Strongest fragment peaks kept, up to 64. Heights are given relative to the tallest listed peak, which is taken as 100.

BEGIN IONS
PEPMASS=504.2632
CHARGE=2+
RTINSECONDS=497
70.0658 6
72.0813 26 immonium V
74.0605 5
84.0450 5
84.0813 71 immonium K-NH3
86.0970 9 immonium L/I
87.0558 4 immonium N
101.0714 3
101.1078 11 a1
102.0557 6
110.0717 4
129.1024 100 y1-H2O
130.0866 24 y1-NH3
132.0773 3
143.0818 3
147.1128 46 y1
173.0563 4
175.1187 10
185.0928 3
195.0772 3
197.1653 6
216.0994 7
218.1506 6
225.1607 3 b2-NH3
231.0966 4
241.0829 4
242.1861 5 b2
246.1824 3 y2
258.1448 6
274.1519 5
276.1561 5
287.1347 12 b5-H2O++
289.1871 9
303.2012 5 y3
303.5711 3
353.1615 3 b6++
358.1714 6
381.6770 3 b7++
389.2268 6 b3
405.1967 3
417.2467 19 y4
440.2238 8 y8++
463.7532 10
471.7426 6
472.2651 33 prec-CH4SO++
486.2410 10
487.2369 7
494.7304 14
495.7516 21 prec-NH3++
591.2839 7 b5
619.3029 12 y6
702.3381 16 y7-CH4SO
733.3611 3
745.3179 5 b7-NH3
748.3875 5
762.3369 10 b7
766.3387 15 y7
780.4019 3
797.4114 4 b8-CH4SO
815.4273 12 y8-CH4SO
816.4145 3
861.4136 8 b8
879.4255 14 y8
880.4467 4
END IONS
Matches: {"KLM[Oxidation]SDNGVK": "99%"}
Modified residues: oxidation on M3
Calculated monoisotopic mass: 1006.5117 Da
Precursor error: +0.1 ppm
Intensity explained: 74%
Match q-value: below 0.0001

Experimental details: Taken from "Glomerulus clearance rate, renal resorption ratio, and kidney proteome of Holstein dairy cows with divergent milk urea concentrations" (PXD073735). This one is from Bos taurus. The sample was digested using trypsin. Measured on Q Exactive HF.